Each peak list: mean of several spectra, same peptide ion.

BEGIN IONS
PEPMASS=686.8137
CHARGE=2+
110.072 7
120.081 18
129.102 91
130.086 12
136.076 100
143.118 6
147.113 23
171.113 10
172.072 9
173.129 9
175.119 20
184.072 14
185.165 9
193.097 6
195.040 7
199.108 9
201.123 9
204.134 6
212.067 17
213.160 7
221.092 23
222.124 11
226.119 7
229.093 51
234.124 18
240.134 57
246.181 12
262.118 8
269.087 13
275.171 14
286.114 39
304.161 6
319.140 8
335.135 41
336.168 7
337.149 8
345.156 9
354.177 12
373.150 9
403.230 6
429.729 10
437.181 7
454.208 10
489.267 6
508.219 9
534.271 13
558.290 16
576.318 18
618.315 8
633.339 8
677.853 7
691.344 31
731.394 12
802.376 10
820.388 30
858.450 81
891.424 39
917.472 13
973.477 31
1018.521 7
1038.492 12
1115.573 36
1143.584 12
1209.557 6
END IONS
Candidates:
1. YGNFAEN[Deamidated]GC[Carbamidomethyl]IVK [very high, 99%]
Modified residues: deamidation on N7 and carbamidomethylation on C9
Theoretical neutral mass: 1371.6129 Da
Matched intensity: 41%
Protein match: Dihydroxy-acid dehydratase (ilvD, P05791)
Protein's organism: Escherichia coli
Stretches of unproven order: G8-I10
Matched peaks: Imm-F at 120.081, y1-H2O at 129.102, y1-NH3 at 130.086, Imm-Y at 136.076, y1 at 147.113, a2 at 193.097, b2 at 221.092, y2 at 246.181, internal GNF at 319.140, b3 at 335.135, y5 at 576.318, y6 at 691.344, y7-H2O at 802.376, y7 at 820.388, y8 at 891.424, y9 at 1038.492, y11 at 1209.557

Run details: This sample is of Escherichia coli origin. The peptide ions were fragmented by HCD.